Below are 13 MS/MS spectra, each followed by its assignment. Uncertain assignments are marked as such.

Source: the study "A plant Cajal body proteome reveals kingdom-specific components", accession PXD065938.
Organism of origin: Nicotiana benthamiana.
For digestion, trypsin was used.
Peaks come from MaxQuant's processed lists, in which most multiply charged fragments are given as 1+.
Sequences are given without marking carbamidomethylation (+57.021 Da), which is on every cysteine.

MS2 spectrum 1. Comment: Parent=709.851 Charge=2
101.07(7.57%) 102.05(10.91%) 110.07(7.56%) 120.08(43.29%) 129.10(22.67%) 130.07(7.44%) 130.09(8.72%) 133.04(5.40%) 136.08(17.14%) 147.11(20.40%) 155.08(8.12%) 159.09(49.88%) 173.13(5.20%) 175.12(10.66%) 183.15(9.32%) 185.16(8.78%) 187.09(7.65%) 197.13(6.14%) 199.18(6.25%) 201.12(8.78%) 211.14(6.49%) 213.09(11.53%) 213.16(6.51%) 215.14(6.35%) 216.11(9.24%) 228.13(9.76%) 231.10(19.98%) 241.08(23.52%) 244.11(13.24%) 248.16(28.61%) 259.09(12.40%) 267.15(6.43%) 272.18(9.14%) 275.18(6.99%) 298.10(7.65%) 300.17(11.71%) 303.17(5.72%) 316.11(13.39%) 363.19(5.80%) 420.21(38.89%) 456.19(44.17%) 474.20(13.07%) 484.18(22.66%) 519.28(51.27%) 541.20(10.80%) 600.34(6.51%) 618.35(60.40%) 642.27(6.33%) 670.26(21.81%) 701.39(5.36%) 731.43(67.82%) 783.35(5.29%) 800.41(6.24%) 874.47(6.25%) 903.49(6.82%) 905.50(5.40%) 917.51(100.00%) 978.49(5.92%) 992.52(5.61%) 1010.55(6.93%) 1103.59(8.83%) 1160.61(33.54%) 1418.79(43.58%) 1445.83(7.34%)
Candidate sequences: {"EEGWWLVVGDTK": "high"}
Theoretical neutral mass: 1417.6878 Da
Cleavages seen: 10 of 11
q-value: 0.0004
Observed mass: 1417.687 Da
Order not fixed by the main ion series: none
Fragment ions:
a1	102.05
y1-18	129.10
y1-17	130.09
y1	147.11
immonium W	159.09
int. LV-28	185.16
int. LV	213.16
int. GW-28	216.11
a2	231.10
b2-18	241.08
int. GW	244.11
y2	248.16
b2	259.09
int. WL-28	272.18
b3-18	298.10
int. WL	300.17
b3	316.11
y3	363.19
y4	420.21
b4-18	484.18
y5	519.28
y6-18	600.34
y6	618.35
b5-18	670.26
y7	731.43
b6-18	783.35
y8	917.51
y9	1103.59
y10	1160.61

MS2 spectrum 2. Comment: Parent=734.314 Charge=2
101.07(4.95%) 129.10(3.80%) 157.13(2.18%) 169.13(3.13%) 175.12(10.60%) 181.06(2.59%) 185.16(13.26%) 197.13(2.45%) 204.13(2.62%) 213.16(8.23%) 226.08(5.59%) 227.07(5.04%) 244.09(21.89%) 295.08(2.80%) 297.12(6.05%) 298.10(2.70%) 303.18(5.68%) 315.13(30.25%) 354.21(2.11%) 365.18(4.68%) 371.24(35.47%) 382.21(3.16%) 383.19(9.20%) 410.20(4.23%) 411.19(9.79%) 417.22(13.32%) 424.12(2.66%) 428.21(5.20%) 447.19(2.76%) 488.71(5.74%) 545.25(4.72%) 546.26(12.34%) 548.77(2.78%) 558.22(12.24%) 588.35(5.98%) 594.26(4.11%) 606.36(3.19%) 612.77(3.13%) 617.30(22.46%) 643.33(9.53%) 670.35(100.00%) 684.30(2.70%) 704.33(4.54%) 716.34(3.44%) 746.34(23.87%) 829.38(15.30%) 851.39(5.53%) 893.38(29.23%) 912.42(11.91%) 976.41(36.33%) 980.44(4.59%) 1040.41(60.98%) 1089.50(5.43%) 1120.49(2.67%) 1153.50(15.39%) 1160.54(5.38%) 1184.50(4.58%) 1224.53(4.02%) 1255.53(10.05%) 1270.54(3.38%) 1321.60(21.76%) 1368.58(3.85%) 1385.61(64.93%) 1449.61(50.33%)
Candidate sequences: {"QDAIM(ox)M(ox)EAENQR": "high"}
Theoretical neutral mass: 1466.6130 Da
Cleavages seen: 10 of 11
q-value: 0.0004
Observed mass: 1466.613 Da
Order not fixed by the main ion series: Q1-D2
Fragment ions:
a1	101.07
y1	175.12
b2-18	226.08
b2-17	227.07
b2	244.09
b3-18	297.12
b3-17	298.10
y2	303.18
b3	315.13
b4-18	410.20
b4-17	411.19
y3	417.22
int. M(ox)M(ox)E	424.12
b4	428.21
y7^2+	447.19
y4	546.26
b5-17	558.22
y10^2+	612.77
y5	617.30
y6	746.34
y7-64	829.38
y7	893.38
y8-64	976.41
y8	1040.41
y9-64	1089.50
y9	1153.50
y10-64	1160.54
y10	1224.53

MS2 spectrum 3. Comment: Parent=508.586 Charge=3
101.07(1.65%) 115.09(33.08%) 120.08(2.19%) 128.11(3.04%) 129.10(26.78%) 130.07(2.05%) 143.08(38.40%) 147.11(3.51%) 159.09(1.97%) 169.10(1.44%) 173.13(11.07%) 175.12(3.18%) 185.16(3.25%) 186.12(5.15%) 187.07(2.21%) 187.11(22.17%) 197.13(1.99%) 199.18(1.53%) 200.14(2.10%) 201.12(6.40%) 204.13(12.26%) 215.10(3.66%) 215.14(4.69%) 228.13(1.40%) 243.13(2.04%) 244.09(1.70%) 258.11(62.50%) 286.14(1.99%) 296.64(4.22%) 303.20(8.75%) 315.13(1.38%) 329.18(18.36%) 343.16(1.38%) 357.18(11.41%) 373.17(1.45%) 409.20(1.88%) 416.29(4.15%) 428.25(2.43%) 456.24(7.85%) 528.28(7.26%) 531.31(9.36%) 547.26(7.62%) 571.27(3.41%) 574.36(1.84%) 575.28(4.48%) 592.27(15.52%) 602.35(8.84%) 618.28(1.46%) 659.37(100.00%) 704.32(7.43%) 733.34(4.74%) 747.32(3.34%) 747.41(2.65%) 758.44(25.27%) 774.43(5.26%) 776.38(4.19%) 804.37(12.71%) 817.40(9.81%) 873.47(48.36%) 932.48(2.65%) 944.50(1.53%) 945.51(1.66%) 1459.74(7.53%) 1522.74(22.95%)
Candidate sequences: {"RFQDWAKPGSM(ox)GK": "fairly high"}
Theoretical neutral mass: 1522.7351 Da
Cleavages seen: 6 of 12
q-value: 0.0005
Observed mass: 1522.736 Da
Order not fixed by the main ion series: R1-D4, P8-M11
Fragment ions:
immonium Q	101.07
immonium F	120.08
y1-18	129.10
y1	147.11
immonium W	159.09
y2-18	186.12
y2-17	187.11
y2	204.13
y6^2+	296.64
y6-64	528.28
b4	547.26
y6	592.27
b5	733.34
a6	776.38
b6	804.37
b7	932.48

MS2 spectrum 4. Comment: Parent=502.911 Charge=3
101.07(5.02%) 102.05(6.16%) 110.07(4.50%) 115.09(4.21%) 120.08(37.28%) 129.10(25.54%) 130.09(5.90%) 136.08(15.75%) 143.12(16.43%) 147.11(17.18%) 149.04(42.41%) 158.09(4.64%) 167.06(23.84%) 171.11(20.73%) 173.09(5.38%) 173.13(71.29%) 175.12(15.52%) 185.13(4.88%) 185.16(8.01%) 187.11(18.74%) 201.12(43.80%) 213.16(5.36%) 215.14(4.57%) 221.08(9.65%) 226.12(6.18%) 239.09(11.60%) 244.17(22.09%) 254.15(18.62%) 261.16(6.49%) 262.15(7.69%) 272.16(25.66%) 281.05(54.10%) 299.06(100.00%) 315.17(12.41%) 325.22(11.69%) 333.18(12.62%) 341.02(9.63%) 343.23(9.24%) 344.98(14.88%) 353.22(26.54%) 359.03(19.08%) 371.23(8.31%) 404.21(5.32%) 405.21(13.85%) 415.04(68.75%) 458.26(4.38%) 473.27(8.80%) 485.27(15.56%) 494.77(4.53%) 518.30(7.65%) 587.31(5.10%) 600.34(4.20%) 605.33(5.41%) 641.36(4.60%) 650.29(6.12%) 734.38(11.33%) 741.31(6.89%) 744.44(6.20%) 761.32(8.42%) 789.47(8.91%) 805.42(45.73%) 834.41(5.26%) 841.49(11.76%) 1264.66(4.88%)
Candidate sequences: {"VSFPQNNDSLGSNK": "fairly high"}
Theoretical neutral mass: 1505.7110 Da
Cleavages seen: 6 of 13
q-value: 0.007
Observed mass: 1505.711 Da
Order not fixed by the main ion series: V1-S2, F3-D8, G11-S12
Fragment ions:
immonium Q	101.07
immonium F	120.08
y1-18	129.10
y1-17	130.09
y1	147.11
b2	187.11
y2	261.16
y4	405.21
y5	518.30
y6-18	587.31
y6	605.33

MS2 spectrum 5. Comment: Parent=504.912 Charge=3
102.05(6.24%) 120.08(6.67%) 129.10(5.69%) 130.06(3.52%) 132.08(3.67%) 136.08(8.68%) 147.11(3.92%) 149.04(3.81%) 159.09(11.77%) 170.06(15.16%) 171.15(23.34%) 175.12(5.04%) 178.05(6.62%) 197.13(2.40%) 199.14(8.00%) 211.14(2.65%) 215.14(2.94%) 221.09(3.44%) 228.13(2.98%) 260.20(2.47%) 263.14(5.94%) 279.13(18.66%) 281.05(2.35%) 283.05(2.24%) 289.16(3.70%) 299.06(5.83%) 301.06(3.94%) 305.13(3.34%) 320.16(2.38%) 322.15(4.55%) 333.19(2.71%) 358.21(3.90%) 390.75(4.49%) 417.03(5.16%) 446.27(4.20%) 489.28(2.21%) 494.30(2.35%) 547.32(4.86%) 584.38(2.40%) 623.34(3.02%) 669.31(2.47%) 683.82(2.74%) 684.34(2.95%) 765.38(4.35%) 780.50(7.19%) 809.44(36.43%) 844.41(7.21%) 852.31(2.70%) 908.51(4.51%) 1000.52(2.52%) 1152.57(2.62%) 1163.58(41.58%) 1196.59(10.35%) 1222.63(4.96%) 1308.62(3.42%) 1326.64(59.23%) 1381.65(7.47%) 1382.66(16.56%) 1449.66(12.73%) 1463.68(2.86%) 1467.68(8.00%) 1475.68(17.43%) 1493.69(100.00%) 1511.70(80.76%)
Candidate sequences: {"WYYRPEESIGGR": "fairly high"}
Theoretical neutral mass: 1511.7157 Da
Cleavages seen: 7 of 11
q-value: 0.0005
Observed mass: 1511.714 Da
Order not fixed by the main ion series: P5-E7, S8-I9
Fragment ions:
immonium E	102.05
immonium Y	136.08
immonium W	159.09
y1	175.12
int. IGG	228.13
y3	289.16
a2	322.15
y5	489.28
y8	844.41
y9	1000.52
y10	1163.58
y11	1326.64

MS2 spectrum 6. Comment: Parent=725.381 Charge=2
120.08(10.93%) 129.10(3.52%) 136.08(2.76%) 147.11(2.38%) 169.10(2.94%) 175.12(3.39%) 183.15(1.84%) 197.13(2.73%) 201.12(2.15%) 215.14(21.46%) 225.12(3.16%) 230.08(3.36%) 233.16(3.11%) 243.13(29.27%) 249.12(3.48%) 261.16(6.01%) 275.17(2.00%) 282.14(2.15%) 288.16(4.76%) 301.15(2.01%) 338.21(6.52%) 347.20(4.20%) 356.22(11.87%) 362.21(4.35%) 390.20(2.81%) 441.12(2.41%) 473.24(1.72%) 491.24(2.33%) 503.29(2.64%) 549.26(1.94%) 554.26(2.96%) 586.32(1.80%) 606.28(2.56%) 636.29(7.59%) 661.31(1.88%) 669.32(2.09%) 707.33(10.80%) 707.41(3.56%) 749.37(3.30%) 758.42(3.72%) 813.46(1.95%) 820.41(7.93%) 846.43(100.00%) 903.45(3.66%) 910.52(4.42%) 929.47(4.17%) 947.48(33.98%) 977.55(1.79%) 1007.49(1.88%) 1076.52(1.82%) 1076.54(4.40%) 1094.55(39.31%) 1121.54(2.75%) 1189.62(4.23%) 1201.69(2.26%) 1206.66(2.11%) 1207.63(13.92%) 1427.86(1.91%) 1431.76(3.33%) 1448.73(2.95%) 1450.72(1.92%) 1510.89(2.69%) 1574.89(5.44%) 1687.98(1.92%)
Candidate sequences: {"QSKIEM(ox)LTIENK": "low"}
Observed mass: 1448.747 Da
Fragment ions:
y1-18	129.10
y1	147.11
y2	261.16
y3	390.20
y4	503.29
b5	586.32
b7	846.43
b8-18	929.47
b8	947.48
b10	1189.62

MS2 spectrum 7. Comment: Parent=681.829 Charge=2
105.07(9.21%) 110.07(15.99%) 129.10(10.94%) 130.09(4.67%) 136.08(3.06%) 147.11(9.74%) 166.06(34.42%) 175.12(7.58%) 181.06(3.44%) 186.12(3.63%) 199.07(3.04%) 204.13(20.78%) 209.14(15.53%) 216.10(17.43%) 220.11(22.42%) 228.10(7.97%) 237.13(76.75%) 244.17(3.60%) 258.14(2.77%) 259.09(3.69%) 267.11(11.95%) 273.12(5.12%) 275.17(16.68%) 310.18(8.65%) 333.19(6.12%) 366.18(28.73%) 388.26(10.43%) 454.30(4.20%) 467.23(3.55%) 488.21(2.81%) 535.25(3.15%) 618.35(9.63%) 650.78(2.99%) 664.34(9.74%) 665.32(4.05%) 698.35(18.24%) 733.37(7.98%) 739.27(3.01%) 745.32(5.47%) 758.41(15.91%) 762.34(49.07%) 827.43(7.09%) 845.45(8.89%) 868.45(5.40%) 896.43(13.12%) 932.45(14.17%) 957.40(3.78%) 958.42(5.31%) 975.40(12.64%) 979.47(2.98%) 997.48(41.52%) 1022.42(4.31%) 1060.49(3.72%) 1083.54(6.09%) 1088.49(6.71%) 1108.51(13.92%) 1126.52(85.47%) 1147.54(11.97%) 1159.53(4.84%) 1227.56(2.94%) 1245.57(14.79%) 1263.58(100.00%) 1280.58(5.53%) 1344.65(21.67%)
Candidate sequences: {"VHETYDTELAGK": "high"}
Theoretical neutral mass: 1361.6463 Da
Cleavages seen: 10 of 11
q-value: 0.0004
Observed mass: 1361.643 Da
Order not fixed by the main ion series: T7-E8
Fragment ions:
immonium H	110.07
y1-18	129.10
y1-17	130.09
immonium Y	136.08
y1	147.11
y2-18	186.12
y2	204.13
a2	209.14
b2	237.13
y3-17	258.14
int. HE	267.11
y3	275.17
b3	366.18
y4	388.26
b4	467.23
b8^2+	488.21
y6	618.35
y7	733.37
b6	745.32
y8	896.43
b8	975.40
y9-18	979.47
y9	997.48
a9	1060.49
b9	1088.49
y10-18	1108.51
y10	1126.52
b10	1159.53
y11-18	1245.57
y11	1263.58

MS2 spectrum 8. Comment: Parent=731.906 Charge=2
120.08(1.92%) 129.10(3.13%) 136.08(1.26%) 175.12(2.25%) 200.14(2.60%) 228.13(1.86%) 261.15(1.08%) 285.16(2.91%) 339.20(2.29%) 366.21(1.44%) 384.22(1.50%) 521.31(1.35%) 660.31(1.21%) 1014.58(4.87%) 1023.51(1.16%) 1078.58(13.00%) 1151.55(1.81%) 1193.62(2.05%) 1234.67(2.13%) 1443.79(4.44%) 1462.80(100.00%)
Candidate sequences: {"IRDLYEQIVASR": "fairly high"}
Theoretical neutral mass: 1461.7940 Da
Cleavages seen: 3 of 11
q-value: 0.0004
Observed mass: 1461.797 Da
Order not fixed by the main ion series: I1-R2, L4-S11
Fragment ions:
immonium Y	136.08
y1	175.12
y9	1078.58
y10	1193.62
p	1462.80

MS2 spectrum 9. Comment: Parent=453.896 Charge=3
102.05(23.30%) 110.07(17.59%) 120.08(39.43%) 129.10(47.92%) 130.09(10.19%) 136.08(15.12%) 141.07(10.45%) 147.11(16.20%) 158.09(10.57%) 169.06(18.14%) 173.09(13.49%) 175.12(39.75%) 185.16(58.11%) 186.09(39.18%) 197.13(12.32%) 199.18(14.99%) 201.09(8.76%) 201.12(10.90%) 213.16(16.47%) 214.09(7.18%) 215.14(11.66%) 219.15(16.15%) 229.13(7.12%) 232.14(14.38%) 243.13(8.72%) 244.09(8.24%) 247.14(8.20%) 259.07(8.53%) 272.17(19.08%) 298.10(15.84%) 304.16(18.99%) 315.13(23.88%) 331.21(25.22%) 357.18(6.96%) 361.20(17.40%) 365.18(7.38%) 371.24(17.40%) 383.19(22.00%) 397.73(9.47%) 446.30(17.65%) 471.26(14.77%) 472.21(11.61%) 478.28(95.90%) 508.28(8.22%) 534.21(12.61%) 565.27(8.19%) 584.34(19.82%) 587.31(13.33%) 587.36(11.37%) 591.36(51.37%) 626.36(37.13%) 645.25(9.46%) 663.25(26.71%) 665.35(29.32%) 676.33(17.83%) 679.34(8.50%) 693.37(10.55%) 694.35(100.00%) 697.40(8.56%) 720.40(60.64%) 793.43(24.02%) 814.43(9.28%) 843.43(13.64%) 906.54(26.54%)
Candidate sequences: {"KVQDLLEDDER": "fairly high"}
Theoretical neutral mass: 1358.6678 Da
Cleavages seen: 6 of 10
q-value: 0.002
Observed mass: 1358.666 Da
Order not fixed by the main ion series: K1-D4
Fragment ions:
immonium E	102.05
y1-17	158.09
y1	175.12
y2	304.16
b4	471.26
y4	534.21
b5	584.34
y5-18	645.25
y5	663.25

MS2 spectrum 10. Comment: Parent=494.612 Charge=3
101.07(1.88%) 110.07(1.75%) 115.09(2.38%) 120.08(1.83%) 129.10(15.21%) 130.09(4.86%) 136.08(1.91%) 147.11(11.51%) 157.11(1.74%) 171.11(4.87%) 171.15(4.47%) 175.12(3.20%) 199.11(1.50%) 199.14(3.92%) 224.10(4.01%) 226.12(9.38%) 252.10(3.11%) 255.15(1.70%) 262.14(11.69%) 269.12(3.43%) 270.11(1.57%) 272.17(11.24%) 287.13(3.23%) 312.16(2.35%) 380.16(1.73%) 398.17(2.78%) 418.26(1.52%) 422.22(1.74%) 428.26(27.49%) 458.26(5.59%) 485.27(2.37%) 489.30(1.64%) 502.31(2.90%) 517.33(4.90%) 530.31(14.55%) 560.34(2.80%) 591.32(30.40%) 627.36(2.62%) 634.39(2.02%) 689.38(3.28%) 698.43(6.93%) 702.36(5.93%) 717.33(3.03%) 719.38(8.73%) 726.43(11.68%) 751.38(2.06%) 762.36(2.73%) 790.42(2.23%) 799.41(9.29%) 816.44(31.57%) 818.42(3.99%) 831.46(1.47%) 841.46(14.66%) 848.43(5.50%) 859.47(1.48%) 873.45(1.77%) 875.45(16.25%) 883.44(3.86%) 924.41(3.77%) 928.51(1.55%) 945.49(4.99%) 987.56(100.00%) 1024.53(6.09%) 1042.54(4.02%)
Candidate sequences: {"LKPTPPPSEITSSK": "fairly high"}
Theoretical neutral mass: 1480.8137 Da
Cleavages seen: 6 of 13
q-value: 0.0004
Observed mass: 1480.814 Da
Order not fixed by the main ion series: L1-T4, S8-I10, T11-S13
Fragment ions:
y1-18	129.10
y1-17	130.09
y1	147.11
y4	422.22
b6	634.39
y7	751.38
y8	848.43
y9	945.49
y10-18	1024.53
y10	1042.54

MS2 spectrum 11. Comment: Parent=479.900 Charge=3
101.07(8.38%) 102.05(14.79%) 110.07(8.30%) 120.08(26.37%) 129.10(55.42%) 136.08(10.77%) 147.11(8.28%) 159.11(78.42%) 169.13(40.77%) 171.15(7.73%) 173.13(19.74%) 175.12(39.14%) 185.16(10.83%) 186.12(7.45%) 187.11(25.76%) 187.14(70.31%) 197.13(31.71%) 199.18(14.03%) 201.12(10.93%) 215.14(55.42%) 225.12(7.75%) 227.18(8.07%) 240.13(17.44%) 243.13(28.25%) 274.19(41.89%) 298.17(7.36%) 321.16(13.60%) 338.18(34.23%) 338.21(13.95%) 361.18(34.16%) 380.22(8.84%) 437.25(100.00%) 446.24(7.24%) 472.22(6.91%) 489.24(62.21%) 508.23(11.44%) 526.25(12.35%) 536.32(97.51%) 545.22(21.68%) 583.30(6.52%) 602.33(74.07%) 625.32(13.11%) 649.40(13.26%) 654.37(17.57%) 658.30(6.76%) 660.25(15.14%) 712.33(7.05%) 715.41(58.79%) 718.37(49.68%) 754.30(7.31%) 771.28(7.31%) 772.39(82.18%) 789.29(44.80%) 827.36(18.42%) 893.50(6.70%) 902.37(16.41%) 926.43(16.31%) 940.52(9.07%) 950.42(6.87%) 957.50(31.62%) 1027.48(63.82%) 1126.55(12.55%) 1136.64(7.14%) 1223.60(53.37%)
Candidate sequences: {"DEKGDDELVVYR": "high"}
Theoretical neutral mass: 1436.6783 Da
Cleavages seen: 7 of 11
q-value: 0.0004
Observed mass: 1436.678 Da
Order not fixed by the main ion series: D1-D5
Fragment ions:
immonium E	102.05
immonium Y	136.08
y1	175.12
y2-17	321.16
y2	338.18
y3	437.25
y4	536.32
b5	545.22
y5	649.40
b6	660.25
b7-18	771.28
b7	789.29
b8	902.37

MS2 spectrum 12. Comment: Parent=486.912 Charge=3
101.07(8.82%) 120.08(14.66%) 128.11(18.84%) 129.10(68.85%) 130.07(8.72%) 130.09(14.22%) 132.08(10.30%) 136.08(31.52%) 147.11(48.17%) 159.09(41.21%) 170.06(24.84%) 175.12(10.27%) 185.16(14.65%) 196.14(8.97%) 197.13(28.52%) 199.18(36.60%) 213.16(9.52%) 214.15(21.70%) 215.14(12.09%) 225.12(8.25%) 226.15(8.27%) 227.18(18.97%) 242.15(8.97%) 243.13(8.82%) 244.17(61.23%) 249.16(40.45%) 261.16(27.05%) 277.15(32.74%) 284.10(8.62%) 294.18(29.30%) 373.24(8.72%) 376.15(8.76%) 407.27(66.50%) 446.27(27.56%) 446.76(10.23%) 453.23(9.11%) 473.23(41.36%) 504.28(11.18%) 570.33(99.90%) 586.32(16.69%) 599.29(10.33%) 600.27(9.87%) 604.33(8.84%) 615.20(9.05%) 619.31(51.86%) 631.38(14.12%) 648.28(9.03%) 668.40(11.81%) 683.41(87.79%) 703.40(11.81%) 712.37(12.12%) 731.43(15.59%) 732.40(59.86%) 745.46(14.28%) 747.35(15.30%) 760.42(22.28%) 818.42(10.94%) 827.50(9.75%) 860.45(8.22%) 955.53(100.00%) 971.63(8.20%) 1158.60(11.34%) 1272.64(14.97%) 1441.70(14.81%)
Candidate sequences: {"WNSEDLKVPENK": "fairly high"}
Theoretical neutral mass: 1457.7151 Da
Cleavages seen: 6 of 11
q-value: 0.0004
Observed mass: 1457.714 Da
Order not fixed by the main ion series: S3-D5, L6-K7, V8-E10
Fragment ions:
y1-18	129.10
y1-17	130.09
y1	147.11
immonium W	159.09
y2	261.16
b2-17	284.10
y5	586.32
b5-17	615.20
y7	827.50
y10	1158.60
y11	1272.64

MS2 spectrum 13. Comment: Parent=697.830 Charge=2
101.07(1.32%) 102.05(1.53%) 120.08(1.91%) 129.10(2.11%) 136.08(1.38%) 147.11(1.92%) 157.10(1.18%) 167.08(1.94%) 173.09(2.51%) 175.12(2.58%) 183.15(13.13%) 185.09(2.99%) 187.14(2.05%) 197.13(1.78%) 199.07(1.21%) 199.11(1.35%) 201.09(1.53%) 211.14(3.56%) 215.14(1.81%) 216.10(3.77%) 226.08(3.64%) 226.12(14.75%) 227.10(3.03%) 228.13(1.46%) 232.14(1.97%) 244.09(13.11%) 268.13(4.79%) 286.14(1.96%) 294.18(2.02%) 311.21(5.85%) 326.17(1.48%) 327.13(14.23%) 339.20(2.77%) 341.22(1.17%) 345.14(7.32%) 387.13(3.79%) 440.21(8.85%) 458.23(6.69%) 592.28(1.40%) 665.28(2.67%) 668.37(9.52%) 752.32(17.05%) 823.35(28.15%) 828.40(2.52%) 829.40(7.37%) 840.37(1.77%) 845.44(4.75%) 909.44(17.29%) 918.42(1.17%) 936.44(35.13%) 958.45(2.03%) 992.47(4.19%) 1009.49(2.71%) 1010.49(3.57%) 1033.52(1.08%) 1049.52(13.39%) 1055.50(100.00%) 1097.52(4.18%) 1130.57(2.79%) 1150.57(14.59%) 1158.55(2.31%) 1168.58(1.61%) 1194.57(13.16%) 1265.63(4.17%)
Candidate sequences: {"EAPSTPEM(ox)LEFK": "fairly high"}
Theoretical neutral mass: 1393.6435 Da
Cleavages seen: 6 of 11
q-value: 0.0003
Observed mass: 1393.645 Da
Order not fixed by the main ion series: E1-A2, P6-E10
Fragment ions:
a1	102.05
immonium F	120.08
y1-18	129.10
y1	147.11
a2	173.09
b2	201.09
y2	294.18
y7-64	845.44
y7	909.44
y8-18	992.47
y8	1010.49
y9-64	1033.52
y9	1097.52
y10-64	1130.57
y10	1194.57
Probably co-isolated: NETILASCCLGR, 2+, precursor 697.33. Ions: y1 175.12, y2 232.14, b2 244.09, b3 345.14, y6 752.32, y7 823.35, y8 936.44, y9 1049.52, y10 1150.57